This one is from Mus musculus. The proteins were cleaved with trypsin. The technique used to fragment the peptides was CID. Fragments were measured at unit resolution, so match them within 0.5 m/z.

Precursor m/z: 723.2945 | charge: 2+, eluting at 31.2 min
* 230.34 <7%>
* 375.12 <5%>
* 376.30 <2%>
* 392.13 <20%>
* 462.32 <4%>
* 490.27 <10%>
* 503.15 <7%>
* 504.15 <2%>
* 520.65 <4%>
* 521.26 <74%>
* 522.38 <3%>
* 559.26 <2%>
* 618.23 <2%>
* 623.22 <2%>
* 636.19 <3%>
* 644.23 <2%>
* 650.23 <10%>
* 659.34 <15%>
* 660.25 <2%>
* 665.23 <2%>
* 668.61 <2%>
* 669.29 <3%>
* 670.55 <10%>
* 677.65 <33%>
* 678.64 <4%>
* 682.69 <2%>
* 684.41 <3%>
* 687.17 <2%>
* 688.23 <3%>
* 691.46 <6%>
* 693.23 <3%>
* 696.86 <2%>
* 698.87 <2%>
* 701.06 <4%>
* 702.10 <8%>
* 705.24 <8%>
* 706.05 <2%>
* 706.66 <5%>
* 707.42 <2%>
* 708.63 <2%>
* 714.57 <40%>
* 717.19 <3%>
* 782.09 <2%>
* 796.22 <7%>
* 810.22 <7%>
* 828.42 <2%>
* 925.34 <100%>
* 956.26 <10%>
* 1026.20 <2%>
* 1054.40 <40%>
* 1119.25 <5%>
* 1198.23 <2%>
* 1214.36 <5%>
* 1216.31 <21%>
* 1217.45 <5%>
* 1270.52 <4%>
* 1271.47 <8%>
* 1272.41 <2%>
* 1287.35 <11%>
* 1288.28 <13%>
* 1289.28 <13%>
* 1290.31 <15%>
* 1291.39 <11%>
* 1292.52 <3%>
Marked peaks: y_3 +C(+57.02)GR (392.13), y_4 +E (521.26), y_5 +D (636.19), y_6 +C(+57.02) (796.22), y_7 +C(+57.02) (956.26), y_8 +Y (1119.25), b_2 +(+229.16)-PY (490.27), b_3 +C(+57.02) (650.23), b_4 +C(+57.02) (810.22), b_5 +D (925.34), b_6 +E (1054.40), b_7 +C(+57.02) (1214.36), b_8 +G (1271.47), y_3-NH3 (375.12), y_4-H2O (503.15), y_5-H2O (618.23), a_2 (462.32), parent-H2O++ (714.57), y_4 isotope (522.38), b_8 isotope (1272.41)
Peptide call: (+229.16)-PYC(+57.02)C(+57.02)DEC(+57.02)GR
Confidence: 99%
Formula: C54[13C]4H89N16[15N]O20S3; Calculated monoisotopic mass: 1444.5736 Da; Precursor mass error: +0.6 ppm; Residues whose order the peaks leave open: none